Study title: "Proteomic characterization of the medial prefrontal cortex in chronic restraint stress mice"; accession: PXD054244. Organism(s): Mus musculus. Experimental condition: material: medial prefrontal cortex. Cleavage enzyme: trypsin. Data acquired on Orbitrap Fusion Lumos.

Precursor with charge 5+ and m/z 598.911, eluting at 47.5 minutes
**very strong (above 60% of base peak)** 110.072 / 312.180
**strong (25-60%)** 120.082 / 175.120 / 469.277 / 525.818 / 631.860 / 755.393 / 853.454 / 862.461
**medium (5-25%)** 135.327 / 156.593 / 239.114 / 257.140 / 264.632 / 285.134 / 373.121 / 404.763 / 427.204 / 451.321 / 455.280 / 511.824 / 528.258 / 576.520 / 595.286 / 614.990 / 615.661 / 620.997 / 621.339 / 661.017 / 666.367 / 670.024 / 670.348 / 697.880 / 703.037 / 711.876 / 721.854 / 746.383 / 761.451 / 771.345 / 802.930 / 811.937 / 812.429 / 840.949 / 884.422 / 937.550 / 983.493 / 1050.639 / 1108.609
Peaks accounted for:
175.120,y(1)
312.180,y(2)
156.593,y(2)++
427.204,y(3)
528.258,y(4)
264.632,y(4)++
771.345,y(7)
884.422,y(8)
983.493,y(9)
404.763,b(4)++
937.550,b(5)
469.277,b(5)++
1050.639,b(6)
525.818,b(6)++
631.860,b(8)++
711.876,b(9)++
755.393,b(10)++
811.937,b(11)++
862.461,b(12)++
620.997,b(13)+++
670.024,b(14)+++
703.037,b(15)+++
746.383,b(10)-H2O++
802.930,b(11)-H2O++
853.454,b(12)-H2O++
239.114,internal TH
257.140,internal HF-CO
285.134,internal HF
373.121,internal PDC[Carbamidomethyl]
110.072,imm. H
120.082,imm. F
Ranking: {"[TMTpro]-RFTVELPDC[Carbamidomethyl]SLTHFVLGDATDHR": "99%"}
Modified residues: a TMTpro tag on the N-terminus and carbamidomethylation on C9
Elemental formula: C125[13C]7H205N35[15N]2O40S
Calculated monoisotopic mass: 2989.5041 Da
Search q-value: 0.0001
Source protein: UMP-CMP kinase 2, mitochondrial (Cmpk2, Q3U5Q7)
Position in protein: 36-58
Organism: Mus musculus
Neutral mass: 2989.519 Da